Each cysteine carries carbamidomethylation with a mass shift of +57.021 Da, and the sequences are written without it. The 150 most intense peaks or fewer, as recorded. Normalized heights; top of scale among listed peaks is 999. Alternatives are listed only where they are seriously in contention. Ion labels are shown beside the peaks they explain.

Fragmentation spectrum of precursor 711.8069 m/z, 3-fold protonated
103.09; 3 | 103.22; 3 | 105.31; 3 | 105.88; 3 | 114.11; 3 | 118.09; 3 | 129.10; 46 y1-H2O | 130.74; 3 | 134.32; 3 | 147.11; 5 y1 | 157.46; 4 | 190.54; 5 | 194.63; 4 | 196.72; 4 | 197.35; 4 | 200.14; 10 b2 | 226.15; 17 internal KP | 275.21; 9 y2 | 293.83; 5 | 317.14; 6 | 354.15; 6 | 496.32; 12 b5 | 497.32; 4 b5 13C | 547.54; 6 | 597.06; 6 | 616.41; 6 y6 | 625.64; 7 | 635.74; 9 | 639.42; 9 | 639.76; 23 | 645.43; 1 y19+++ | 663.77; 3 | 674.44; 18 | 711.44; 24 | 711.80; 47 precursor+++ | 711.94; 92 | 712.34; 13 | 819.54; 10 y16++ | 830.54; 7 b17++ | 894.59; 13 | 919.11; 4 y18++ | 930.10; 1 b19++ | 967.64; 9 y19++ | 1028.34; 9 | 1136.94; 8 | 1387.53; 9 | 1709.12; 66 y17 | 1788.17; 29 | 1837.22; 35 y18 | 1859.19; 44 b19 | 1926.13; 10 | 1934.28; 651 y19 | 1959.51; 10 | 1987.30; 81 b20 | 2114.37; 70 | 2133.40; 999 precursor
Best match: AKPKAAKPKAAKAKKAAAKKK, probability 0.90
Mods: none
Chemical formula: C97H181N31O22
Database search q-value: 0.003
Order taken from the database: A1-K2, A6-K15, A18-K19

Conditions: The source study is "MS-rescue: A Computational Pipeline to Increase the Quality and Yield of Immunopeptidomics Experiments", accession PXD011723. Taxonomy: Homo sapiens. The sample: strain: Jurkat; material: cells; health: T-cell acute lymphoblastic leukemia; treatment: lysis with Triton X-100; dose: 0.113% (w/v); detergent concentration: high relative to critical micelle concentration; extract: HLA class I immunoprecipitation (W6/32); fraction: pooled odd fractions. No digest: the peptides were measured without adding a protease. Tandem mass spectra were obtained on Orbitrap Fusion Lumos.